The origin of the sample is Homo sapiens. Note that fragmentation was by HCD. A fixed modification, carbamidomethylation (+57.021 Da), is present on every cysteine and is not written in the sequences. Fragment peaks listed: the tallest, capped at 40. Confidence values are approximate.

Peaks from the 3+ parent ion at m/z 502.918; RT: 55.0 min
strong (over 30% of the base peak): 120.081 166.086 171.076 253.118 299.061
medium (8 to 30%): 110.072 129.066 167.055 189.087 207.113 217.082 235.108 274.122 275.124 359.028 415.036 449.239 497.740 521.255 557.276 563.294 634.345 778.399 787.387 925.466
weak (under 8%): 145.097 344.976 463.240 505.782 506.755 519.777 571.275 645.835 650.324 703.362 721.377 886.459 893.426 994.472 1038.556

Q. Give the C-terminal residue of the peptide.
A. The residue is phenylalanine (F).

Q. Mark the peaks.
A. 166.09 y1 +F, 253.12 y2 +S, 650.32 y5 +HFL, 787.39 y6 +H, 886.46 y7 +V, 645.84 y11(2+), 217.08 b2 +TD, 994.47 b9, 497.74 b9(2+), 571.28 b10(2+) +F, 235.11 y2-H2O, 189.09 a2, 275.12 int(HH), 110.07 imm H, 120.08 imm F

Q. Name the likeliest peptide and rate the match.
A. TDGSFLVHHFLSF
Conf.: confident, 99%
Not ruled out: none

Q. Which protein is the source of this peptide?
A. Elongator complex protein 6 (ELP6, Q0PNE2), residues 29 to 41.

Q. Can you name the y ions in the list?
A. y1, y2, y5, y6, y7 and y11.